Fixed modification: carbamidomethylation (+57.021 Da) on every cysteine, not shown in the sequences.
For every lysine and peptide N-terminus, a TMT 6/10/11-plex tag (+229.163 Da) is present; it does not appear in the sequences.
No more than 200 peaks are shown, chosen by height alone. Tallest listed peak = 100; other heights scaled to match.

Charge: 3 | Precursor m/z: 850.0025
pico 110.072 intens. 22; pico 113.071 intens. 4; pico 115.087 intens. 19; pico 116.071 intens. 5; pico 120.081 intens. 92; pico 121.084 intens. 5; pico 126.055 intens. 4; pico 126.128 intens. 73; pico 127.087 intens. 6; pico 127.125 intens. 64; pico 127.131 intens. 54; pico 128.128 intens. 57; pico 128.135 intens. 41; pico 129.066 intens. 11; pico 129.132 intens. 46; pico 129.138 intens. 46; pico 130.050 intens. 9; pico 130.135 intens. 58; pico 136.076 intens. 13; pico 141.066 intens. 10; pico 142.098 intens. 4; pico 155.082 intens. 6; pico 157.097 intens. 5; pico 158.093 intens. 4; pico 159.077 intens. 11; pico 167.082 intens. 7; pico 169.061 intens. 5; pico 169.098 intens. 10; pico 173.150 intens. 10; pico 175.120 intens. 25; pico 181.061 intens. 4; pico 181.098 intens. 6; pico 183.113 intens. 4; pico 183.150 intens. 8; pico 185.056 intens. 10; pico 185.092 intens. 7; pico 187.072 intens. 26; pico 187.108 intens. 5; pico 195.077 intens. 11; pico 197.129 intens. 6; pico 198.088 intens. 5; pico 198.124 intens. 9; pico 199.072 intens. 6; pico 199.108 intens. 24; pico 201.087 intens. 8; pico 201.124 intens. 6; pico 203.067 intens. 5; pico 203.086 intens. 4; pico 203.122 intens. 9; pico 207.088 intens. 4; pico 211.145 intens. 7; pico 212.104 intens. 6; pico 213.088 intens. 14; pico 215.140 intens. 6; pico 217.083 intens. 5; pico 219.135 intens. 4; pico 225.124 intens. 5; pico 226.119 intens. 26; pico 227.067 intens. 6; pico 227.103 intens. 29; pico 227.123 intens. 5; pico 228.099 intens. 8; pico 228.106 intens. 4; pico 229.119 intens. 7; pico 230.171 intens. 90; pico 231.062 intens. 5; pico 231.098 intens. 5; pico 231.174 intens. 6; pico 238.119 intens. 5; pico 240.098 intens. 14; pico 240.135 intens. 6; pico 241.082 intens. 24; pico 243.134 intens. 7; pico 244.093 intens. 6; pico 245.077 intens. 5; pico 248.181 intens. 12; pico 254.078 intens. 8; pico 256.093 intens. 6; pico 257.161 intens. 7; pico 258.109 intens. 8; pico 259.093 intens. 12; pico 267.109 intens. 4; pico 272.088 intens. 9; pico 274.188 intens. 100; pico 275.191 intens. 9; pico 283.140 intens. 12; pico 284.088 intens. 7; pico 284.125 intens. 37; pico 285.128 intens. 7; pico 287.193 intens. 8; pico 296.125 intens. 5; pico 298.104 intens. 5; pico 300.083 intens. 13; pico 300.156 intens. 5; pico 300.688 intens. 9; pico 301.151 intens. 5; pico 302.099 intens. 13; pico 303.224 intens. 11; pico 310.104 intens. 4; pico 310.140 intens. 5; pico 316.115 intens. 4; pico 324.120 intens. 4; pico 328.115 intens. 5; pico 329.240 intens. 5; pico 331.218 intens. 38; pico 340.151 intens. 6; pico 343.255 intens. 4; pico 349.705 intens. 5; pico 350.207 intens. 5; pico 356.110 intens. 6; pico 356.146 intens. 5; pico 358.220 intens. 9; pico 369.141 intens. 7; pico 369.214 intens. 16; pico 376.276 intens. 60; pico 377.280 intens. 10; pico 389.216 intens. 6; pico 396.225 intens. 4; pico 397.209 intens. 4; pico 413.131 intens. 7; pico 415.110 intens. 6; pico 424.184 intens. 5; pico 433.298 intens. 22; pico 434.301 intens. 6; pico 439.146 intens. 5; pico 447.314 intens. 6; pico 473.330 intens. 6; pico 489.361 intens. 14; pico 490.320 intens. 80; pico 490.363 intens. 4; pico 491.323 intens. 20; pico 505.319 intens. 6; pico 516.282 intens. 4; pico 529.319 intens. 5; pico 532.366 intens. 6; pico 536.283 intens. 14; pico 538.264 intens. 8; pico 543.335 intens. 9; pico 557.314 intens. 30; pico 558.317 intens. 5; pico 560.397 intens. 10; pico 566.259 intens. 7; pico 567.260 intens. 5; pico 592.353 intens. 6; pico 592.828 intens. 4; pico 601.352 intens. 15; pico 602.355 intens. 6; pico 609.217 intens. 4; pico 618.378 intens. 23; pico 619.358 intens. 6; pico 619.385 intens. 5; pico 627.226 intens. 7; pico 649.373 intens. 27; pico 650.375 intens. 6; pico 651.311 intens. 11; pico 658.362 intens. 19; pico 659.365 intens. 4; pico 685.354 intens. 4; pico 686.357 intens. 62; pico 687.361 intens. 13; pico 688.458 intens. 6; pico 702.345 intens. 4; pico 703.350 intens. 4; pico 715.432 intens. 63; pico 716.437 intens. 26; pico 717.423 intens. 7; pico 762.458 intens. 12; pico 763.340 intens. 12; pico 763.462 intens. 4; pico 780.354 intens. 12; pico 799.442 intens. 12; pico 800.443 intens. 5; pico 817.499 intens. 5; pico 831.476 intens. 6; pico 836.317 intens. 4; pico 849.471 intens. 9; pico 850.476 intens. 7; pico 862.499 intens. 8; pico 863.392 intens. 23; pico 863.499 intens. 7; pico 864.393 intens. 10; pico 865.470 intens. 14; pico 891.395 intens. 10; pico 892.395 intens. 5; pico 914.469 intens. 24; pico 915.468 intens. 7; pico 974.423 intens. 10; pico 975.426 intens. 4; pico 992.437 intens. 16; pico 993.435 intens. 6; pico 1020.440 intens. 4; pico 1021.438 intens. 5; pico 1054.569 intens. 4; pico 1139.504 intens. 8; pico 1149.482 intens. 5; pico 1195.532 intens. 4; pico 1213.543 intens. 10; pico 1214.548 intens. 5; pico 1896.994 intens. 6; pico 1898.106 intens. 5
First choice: TPEELDDS(ph)DFET(ph)EDFDVR (very strong)
Mods: phosphorylation on S8 and phosphorylation on T12
Chemical formula: C99[13C]4H153N22[15N]O48P2
Precursor error: +1.5 ppm
Share of listed intensity explained: 43%
Source protein: Catenin alpha-1 (Ctnna1, P26231)
Order taken from the database: P2-E3, D7-T12
Peak assignments: 120.08 is imm F | 121.08 is imm F isotope | 126.13 is reporter ion | 127.13 is reporter ion | 127.13 is reporter ion | 128.13 is reporter ion | 128.14 is reporter ion | 129.13 is reporter ion | 129.14 is reporter ion | 130.14 is reporter ion | 158.09 is y1-NH3 | 175.12 is y1 | 230.17 is whole tag | 231.17 is whole tag isotope | 257.16 is y2-NH3 | 274.19 is y2 | 275.19 is y2 isotope | 303.22 is a1 | 331.22 is b1 | 356.15 is int(PEE) | 389.22 is y3 | 529.32 is a3 | 536.28 is y4 | 557.31 is b3 | 558.32 is b3 isotope | 651.31 is y5 | 658.36 is a4 | 659.37 is a4 isotope | 686.36 is b4 | 687.36 is b4 isotope | 780.35 is y6 | 799.44 is b5 | 800.44 is b5 isotope | 863.39 is y7-H3PO4 | 864.39 is y7-H3PO4 isotope | 914.47 is b6 | 915.47 is b6 isotope | 992.44 is y8-H3PO4 | 993.44 is y8-H3PO4 isotope | 1139.50 is y9-H3PO4 | 1213.54 is b9-H3PO4 | 1214.55 is b9-H3PO4 isotope

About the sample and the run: Sampled organism(s): Mus musculus. Experimental condition: strain: C57BL/6J; material: pancreatic islets.